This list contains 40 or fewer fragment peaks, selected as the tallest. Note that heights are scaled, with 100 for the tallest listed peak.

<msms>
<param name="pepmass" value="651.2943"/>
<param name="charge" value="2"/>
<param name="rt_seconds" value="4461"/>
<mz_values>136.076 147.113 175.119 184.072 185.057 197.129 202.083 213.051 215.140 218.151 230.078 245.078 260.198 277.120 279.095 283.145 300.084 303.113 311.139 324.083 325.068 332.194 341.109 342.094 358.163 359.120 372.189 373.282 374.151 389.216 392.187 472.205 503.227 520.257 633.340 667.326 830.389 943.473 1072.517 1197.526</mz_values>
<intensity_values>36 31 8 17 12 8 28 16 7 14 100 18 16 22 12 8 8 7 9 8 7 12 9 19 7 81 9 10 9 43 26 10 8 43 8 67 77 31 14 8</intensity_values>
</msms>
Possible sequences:
  NDELYFMGNAK [0.99]
Molecular formula: C57H84N14O19S; Theoretical neutral mass: 1300.5758 Da; Precursor mass error: -1.3 ppm; Share of listed intensity explained: 80%
Explained peaks: {"136.076": "imm. Y", "147.113": "y1", "202.083": "a2", "213.051": "b2-NH3", "218.151": "y2", "230.078": "b2", "245.078": "int(DE)", "283.145": "int(YF-CO)", "303.113": "int(MGN)", "311.139": "int(YF)", "332.194": "y3", "341.109": "b3-H2O", "342.094": "b3-NH3", "358.163": "int(DEL)", "359.120": "b3", "372.189": "y4-NH3", "374.151": "int(MGNA)", "389.216": "y4", "472.205": "b4", "503.227": "y5-NH3", "520.257": "y5", "667.326": "y6", "830.389": "y7", "943.473": "y8", "1072.517": "y9"}

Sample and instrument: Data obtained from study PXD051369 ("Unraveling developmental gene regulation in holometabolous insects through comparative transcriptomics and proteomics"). The analysed material came from Bombyx mori. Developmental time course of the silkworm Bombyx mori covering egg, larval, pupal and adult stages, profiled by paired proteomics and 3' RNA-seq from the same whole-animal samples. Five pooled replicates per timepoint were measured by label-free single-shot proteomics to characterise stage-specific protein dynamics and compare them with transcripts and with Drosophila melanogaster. Recorded for this sample: material: whole animal; time: pupa, day 3 post-pupation; stage: pupa. The digestion used trypsin. Mass spectrometer Orbitrap Exploris 480, fragmentation HCD.